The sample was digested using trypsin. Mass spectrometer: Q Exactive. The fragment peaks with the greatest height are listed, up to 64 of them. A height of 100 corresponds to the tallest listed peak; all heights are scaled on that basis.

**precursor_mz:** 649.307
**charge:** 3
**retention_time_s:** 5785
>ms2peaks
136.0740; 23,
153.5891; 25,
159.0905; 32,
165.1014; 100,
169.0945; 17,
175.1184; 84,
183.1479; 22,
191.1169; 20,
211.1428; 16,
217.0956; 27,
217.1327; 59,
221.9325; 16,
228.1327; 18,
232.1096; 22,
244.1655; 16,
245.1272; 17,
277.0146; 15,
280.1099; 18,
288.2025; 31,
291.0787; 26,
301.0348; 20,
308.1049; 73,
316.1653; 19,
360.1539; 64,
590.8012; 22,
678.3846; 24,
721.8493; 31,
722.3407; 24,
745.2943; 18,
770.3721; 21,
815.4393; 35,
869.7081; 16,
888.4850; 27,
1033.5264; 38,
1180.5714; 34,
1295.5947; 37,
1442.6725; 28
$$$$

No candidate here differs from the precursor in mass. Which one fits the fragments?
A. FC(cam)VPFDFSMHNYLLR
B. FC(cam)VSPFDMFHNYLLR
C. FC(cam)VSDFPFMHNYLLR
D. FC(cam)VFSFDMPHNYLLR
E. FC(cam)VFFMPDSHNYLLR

Selected: A, FC(cam)VPFDFSMHNYLLR. For the b and y ions, the match counts are 12 for A, 6 for B, 6 for C, 6 for D and 6 for E.

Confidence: 99%
Annotation:
imm(Y): 136.0740
y1: 175.1184
int(PF-28): 217.1327
int(PF): 245.1272
a2: 280.1099
y2: 288.2025
b2: 308.1049
int(PFD): 360.1539
y9^2+: 590.8012
y5: 678.3846
y11^2+: 721.8493
y12^2+: 770.3721
y6: 815.4393
y8: 1033.5264
y9: 1180.5714
y10: 1295.5947
y11: 1442.6725